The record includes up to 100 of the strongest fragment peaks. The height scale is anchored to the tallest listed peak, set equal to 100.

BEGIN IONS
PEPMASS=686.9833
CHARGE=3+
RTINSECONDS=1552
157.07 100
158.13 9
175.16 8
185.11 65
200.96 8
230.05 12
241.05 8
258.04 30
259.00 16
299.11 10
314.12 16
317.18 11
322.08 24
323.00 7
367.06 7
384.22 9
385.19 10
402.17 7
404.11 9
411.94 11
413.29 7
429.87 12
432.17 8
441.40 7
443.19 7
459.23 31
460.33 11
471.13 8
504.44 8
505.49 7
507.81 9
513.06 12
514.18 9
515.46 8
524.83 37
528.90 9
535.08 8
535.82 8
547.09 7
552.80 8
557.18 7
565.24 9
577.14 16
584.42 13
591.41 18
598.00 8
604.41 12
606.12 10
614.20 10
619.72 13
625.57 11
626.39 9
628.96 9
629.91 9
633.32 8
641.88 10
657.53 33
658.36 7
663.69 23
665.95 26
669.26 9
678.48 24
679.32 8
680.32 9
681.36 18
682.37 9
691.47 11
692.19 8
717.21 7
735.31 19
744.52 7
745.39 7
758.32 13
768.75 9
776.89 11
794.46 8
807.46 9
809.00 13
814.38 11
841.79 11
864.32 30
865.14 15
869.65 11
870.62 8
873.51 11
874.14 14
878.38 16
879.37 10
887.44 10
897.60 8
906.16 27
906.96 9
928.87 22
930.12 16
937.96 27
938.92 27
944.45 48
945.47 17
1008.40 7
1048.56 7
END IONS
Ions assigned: y1 175.16 | y2 322.08 | y4 565.24 | y6 807.46 | y7 878.38 | y8^2 504.44 | y10^2 629.91 | y12^2 744.52 | y13^2 809.00 | y14^2 873.51 | y15^2 937.96 | b2 185.11 | b3 314.12 | b4 443.19 | b10^2 591.41 | b12^2 691.47 | b15^2 869.65 | y14-H2O^2 864.32 | a2 or y1-H2O 157.07 | y7 isotope 879.37
Peptide call: ALEEETKNHEAQ(deam)IQDM(ox)R
Probability correct: 0.95
Monoisotopic mass: 2057.9324 Da | Mass error: -2.1 ppm | Intensity explained: 29% | Backbone bonds with an ion: 12 of 16 | Protein: Myosin-10 (MYH10, P35580) | Protein positions: 1182-1198 | Organism: Homo sapiens | Order taken from the database: A1-L2, T6-K7, N8-H9, Q14-D15

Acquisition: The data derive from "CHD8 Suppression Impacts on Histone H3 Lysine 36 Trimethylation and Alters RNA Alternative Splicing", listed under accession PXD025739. The sample derives from Homo sapiens. Nuclear fraction immunoprecipitation of CHD8 with Protein A-Sepharose; short SDS-PAGE, whole-lane in-gel trypsin digestion, C18 stage-tip desalting; Easy-nLC 1200, 25 cm C18 column, 85 min gradient; Orbitrap Fusion DDA with HCD, ion-trap MS/MS. For digestion, trypsin was used. Run on Orbitrap Fusion, fragmented with HCD. Expect fragment mass errors of up to 0.5 m/z.